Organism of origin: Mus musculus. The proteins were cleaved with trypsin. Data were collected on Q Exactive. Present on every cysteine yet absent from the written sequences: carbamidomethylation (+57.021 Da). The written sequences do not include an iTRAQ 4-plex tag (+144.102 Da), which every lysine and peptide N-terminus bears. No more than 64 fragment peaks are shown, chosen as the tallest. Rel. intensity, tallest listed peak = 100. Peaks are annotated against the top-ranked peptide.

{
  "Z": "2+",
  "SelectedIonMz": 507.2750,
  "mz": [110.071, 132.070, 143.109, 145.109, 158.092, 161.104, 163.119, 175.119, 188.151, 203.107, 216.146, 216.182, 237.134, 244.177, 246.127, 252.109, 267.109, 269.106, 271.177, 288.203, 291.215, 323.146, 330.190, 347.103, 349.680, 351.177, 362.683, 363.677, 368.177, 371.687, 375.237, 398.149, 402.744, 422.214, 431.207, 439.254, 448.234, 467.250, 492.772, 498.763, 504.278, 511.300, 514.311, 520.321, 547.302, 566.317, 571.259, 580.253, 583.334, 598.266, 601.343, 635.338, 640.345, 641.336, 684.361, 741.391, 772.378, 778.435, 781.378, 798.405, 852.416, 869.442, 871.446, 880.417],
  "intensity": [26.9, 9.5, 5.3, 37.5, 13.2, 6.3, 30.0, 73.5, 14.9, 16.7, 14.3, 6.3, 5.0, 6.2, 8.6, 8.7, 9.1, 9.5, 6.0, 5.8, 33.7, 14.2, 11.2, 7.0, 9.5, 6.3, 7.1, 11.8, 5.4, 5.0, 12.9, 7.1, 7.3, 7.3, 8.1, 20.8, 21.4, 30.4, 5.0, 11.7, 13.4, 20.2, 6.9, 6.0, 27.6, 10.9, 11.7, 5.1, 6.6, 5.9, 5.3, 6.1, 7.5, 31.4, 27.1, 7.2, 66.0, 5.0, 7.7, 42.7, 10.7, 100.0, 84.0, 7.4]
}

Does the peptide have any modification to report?
Negative.

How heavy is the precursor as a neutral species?
Using (m/z − 1.00728) × 2, the mass is 1012.535 Da.

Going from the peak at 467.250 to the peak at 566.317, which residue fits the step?
A residue mass of 99.068, that of valine (V), matches the observed gap of 99.067.

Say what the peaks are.
110.071	imm H
145.109	intact tag
158.092	y1-17
175.119	y1
188.151	a1
216.146	b1
271.177	y2-17
288.203	y2
330.190	b2
351.177	int NHV
363.677	b5^2
431.207	y3-17
439.254	a3
448.234	y3
467.250	b3
498.763	precursor-17^2
547.302	y4
566.317	b4
684.361	y5
781.378	y6-17
798.405	y6

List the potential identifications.
ANHVCLR, very strong, 99%

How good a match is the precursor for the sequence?
The m/z should be 507.2752 in theory, so the error is -0.4 ppm.